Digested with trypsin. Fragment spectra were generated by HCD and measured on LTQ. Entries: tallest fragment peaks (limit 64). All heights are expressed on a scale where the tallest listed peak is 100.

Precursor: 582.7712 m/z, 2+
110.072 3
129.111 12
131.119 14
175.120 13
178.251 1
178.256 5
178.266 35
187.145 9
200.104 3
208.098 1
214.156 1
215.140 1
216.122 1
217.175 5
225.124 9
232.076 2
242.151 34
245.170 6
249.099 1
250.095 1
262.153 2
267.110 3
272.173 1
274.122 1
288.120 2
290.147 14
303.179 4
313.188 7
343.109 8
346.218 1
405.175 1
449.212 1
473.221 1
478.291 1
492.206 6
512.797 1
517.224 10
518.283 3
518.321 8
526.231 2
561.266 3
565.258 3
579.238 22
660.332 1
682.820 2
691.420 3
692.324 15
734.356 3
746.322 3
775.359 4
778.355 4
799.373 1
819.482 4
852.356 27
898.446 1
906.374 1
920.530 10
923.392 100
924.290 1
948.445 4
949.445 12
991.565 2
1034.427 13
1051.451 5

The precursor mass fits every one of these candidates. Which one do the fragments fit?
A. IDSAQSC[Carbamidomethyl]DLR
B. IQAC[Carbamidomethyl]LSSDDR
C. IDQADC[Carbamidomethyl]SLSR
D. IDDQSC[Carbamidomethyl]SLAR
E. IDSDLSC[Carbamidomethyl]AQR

Option B, IQAC[Carbamidomethyl]LSSDDR.

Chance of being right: 99%
Ion assignments: 923.392 = y8+ | 242.151 = b2+ | 852.356 = y7+ | 579.238 = y5+ | 692.324 = y6+ | 290.147 = y2+ | 175.120 = y1+ | 1034.427 = y9-NH3+ | 517.224 = y9-H2O++ | 225.124 = b2-NH3+ | 313.188 = b3+ | 492.206 = y4+ | 1051.451 = y9+ | 200.104 = QA internal | 232.076 = AC[Carbamidomethyl] internal | 526.231 = y9++ | 405.175 = y3+ | 274.122 = C[Carbamidomethyl]L internal | 906.374 = y8-NH3+ | 473.221 = b4+ | 214.156 = a2+